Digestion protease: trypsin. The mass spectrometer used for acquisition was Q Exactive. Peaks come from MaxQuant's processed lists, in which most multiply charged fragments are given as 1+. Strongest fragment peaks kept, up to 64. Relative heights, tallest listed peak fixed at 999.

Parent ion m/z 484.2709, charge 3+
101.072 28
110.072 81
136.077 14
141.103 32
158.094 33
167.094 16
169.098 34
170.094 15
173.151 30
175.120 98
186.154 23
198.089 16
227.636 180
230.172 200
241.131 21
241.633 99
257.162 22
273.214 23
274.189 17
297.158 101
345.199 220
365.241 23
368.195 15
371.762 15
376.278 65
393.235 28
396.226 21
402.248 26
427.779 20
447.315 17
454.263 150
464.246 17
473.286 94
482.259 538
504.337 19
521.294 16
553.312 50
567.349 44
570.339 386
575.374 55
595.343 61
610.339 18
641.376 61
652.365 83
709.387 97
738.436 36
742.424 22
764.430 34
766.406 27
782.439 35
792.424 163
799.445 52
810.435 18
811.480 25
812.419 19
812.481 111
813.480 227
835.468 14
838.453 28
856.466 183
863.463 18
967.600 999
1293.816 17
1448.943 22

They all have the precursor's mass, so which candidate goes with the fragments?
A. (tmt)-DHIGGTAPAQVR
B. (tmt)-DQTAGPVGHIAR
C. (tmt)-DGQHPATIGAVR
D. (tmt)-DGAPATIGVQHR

A. Ion matches (b and y): 16 for A, 3 for B, 4 for C and 2 for D.

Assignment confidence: 0.99
Ion assignments: y1 = 175.120 | y2 = 274.189 | y3 = 402.248 | y4 = 473.286 | y5 = 570.339 | y6 = 641.376 | y7 = 742.424 | y8 = 799.445 | y9 = 856.466 | b1 = 345.199 | b2 = 482.259 | b2²⁺ = 241.633 | b3 = 595.343 | b4 = 652.365 | b5 = 709.387 | b6 = 810.435 | y1-NH3 = 158.094 | y2-NH3 = 257.162 | y5-NH3 = 553.312 | y9-H2O = 838.453 | b2-H2O = 464.246 | b6-H2O = 792.424 | b7-H2O = 863.463 | a2 = 454.263 | a3 = 567.349 | a6 = 782.439 | AP-CO internal = 141.103 | AP internal = 169.098 | PAQ internal = 297.158 | APAQ internal = 368.195 | PAQV internal = 396.226 | immonium Q = 101.072 | immonium H = 110.072 | whole tag = 230.172